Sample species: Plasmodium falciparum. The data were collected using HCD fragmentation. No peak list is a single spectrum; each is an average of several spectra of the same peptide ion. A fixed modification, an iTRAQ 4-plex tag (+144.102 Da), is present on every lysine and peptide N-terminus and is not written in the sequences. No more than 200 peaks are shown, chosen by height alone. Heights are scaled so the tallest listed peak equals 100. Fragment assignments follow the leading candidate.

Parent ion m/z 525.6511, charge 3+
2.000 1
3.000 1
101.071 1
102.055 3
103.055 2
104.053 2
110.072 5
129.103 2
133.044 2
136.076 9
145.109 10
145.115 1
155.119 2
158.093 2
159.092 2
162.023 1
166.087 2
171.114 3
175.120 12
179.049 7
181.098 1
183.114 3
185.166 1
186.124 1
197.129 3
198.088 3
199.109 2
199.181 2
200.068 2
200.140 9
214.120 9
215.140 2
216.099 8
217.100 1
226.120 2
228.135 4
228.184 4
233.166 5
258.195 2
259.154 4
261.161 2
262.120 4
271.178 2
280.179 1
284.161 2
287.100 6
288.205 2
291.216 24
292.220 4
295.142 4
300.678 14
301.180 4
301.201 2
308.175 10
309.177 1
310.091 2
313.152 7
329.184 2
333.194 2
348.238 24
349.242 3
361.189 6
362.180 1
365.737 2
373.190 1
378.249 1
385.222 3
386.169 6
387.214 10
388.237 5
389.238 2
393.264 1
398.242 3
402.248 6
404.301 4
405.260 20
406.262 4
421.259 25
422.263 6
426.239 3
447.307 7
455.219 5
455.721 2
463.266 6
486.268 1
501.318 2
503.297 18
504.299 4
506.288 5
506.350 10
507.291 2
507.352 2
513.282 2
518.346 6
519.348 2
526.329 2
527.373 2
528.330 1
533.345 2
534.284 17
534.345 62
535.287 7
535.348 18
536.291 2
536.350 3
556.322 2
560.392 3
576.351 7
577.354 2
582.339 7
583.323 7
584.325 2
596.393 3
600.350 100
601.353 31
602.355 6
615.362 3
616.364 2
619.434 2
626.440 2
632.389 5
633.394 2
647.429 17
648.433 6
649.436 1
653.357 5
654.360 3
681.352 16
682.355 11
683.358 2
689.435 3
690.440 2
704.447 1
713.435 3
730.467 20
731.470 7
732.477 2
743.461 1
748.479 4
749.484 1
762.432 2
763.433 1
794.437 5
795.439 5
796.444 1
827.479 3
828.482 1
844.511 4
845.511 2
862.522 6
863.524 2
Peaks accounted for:
mz,ion
136.076,Imm-Y
145.109,whole tag
158.093,y1-NH3
171.114,internal PT-CO
175.120,y1
181.098,internal PT-H2O
197.129,internal IT-H2O
198.088,internal TN-H2O
199.109,internal PT
200.140,internal NI-CO
215.140,internal IT
216.099,internal TN
217.100,internal TN+i
228.135,internal NI
271.178,y2-NH3
280.179,a1
288.205,y2
295.142,internal PTN-H2O
300.678,y5^2
301.180,y5^2+i
308.175,b1
309.177,b1+i
313.152,internal PTN
329.184,internal ITN
385.222,y3-NH3
393.264,a2
402.248,y3
421.259,b2
422.263,b2+i
426.239,internal TNIP
486.268,y4-NH3
503.297,y4
504.299,y4+i
506.350,a3
507.352,a3+i
534.345,b3
535.348,b3+i
536.350,b3+2i
582.339,y5-H2O
583.323,y5-NH3
584.325,y5-NH3+i
600.350,y5
601.353,y5+i
602.355,y5+2i
619.434,a4
647.429,b4
648.433,b4+i
649.436,b4+2i
713.435,y6
730.467,b5-H2O
731.470,b5-H2O+i
732.477,b5-H2O+2i
748.479,b5
749.484,b5+i
827.479,y7
828.482,y7+i
844.511,b6-H2O
845.511,b6-H2O+i
862.522,b6
863.524,b6+i
Plausible peptides:
  YLLITNIPTNLR, near certain, 99%
Modified residues: only the fixed ones
Share of listed intensity explained: 58%